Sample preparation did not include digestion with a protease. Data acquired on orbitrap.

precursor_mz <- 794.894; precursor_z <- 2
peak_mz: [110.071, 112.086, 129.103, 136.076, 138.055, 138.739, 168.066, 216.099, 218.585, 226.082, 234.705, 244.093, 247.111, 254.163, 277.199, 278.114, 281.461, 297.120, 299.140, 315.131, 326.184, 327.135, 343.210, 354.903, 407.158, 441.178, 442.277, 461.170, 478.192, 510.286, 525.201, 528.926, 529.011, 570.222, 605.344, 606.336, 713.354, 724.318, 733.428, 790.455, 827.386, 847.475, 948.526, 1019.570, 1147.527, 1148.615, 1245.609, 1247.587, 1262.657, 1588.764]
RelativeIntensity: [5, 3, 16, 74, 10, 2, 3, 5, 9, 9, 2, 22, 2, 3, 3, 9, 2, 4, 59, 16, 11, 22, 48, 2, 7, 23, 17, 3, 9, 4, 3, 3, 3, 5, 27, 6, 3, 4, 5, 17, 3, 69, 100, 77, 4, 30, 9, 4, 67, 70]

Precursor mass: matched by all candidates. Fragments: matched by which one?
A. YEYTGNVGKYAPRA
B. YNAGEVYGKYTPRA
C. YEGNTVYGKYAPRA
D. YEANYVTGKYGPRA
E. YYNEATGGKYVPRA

Best fit: E
Matching the b and y ions to the spectrum gives 2 for A, 3 for B, 2 for C, 4 for D and 16 for E.

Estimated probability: 0.99
Labelled peaks: 343.210 y3 +PRA | 442.277 y4 +V | 605.344 y5 +Y | 733.428 y6 +K | 790.455 y7 +G | 847.475 y8 +G | 948.526 y9 +T | 1019.570 y10 +A | 510.286 y10++ | 1148.615 y11 +E | 1262.657 y12 +N | 713.354 y13++ +Y | 327.135 b2 +YY | 441.178 b3 +N | 570.222 b4 +E | 1147.527 b10 | 326.184 y3-NH3 | 1245.609 y12-NH3 | 299.140 a2 | 216.099 int. TGG | 226.082 int. NE-H2O | 244.093 int. NE | 254.163 int. PR | 278.114 int. YN | 297.120 int. NEA-H2O | 315.131 int. NEA | 407.158 int. YNE | 478.192 int. YNEA | 112.086 imm R-NH3 | 136.076 imm Y